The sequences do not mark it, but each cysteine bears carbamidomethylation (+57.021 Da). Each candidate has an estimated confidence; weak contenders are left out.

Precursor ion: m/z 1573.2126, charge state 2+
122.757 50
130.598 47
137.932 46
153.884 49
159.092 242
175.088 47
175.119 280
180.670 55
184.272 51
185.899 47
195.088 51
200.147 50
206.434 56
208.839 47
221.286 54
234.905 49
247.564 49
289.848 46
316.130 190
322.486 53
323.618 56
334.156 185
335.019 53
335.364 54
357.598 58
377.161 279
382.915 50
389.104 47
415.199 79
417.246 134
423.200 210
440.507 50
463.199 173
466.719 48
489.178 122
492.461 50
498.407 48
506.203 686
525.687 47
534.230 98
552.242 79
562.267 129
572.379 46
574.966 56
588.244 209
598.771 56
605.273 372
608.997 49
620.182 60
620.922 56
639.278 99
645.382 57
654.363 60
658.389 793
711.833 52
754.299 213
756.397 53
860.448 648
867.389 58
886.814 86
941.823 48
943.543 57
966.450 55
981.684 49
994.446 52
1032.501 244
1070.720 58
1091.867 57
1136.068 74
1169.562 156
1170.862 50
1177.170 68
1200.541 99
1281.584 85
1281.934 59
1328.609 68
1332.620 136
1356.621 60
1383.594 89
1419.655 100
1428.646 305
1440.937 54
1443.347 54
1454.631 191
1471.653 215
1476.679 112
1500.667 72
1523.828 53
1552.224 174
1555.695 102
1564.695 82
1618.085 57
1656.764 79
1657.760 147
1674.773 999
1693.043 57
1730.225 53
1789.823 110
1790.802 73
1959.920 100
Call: [Carbamyl]-FWEVISDEHGIDPTGSYHGDSDLQLER
Conf.: confident, 99%
Other possibilities: none
Mods: carbamylation on the N-terminus
Molecular formula: C137H197N37O49
Mass error: +1.4 ppm
Neutral mass: 3144.411 Da
Fragment assignments: W immonium 159.092, y1 175.119, int(HG) 195.088, int(WE) 316.130, b2 377.161, int(WEV) 415.199, y3 417.246, int(HGID) 423.200, b3 506.203, b4 605.273, y5 658.389, y6-NH3 756.397, y7 860.448, y9 1032.501, y10 1169.562, y11 1332.620, b11 1356.621, y12 1419.655, b12 1471.653, y13 1476.679, parent-NH3^2 1564.695, y15-H2O 1656.764, y15-NH3 1657.760, y15 1674.773, y18 1959.920

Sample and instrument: Organism of origin: Homo sapiens. Protease for the digest: trypsin. Acquired with HCD fragmentation.